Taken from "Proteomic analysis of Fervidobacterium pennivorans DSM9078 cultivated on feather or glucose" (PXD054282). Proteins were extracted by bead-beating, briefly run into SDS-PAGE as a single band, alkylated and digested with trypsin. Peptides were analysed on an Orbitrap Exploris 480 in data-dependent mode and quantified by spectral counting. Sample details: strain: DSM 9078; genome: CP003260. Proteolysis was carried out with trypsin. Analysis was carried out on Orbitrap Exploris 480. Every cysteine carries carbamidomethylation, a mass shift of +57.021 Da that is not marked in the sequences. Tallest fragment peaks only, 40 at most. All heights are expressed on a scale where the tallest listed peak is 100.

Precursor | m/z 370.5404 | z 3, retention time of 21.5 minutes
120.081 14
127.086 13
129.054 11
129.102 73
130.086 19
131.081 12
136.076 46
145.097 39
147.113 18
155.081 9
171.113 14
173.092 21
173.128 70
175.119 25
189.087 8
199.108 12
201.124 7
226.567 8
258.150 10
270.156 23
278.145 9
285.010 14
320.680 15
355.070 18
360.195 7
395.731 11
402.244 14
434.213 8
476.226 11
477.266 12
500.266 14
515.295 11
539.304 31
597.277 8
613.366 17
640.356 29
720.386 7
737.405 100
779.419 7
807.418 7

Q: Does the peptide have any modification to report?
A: No modifications to list.

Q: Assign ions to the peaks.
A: y1 +R = 175.119, y3 +NL = 402.244, y4 +H = 539.304, y4(2+) = 270.156, y5 +T = 640.356, y5(2+) = 320.680, y6 +P = 737.405, b2 +AT = 173.092, y6-NH3 = 720.386, b2-H2O = 155.081, a2 = 145.097, internal-PT-CO = 171.113, internal-SI-CO = 173.128, internal-TS = 189.087, internal-PT = 199.108, internal-SI = 201.124

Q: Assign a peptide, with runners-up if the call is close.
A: ATSIPTHNLR 99%

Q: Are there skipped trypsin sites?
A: It has none.

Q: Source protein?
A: DNA gyrase subunit A (gyrA, H9UC65), residues 196 to 205.

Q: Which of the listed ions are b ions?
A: b2.